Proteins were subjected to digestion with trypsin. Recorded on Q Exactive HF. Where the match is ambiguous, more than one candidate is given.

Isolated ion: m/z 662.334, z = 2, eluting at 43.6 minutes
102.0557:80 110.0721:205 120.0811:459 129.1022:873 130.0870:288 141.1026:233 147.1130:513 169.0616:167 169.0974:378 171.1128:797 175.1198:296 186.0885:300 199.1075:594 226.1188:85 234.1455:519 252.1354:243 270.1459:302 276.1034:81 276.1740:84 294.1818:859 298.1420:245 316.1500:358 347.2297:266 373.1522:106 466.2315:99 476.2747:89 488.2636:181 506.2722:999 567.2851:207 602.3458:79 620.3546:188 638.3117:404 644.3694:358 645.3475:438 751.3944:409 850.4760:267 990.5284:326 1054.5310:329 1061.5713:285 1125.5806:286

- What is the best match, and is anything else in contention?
  - TPAGM(ox)VLATGDFK 99%

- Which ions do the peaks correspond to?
  y1-H2O+ = 129.1022, y2+ = 294.1818, a2+ = 171.1128, b2+ = 199.1075, y1+ = 147.1130, immonium F = 120.0811, y7+ = 751.3944, y6+ = 638.3117, int(PA) = 169.0974, y10+ = 1054.5310, y10-CH4SO+ = 990.5284, b3+ = 270.1459, y1-NH3+ = 130.0870, y11+ = 1125.5806, y11-CH4SO+ = 1061.5713, y8+ = 850.4760, b3-H2O+ = 252.1354, int(PA-CO) = 141.1026, y5+ = 567.2851, y4+ = 466.2315, int(PAG) = 226.1188, y2-H2O+ = 276.1740, int(AGM(ox)) = 276.1034

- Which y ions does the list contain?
  y1, y2, y4, y5, y6, y7, y8, y10 and y11.

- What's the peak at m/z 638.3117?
  The m/z 638.3117 peak is y6+, meaning the last 6 residues (ATGDFK), charge 1+.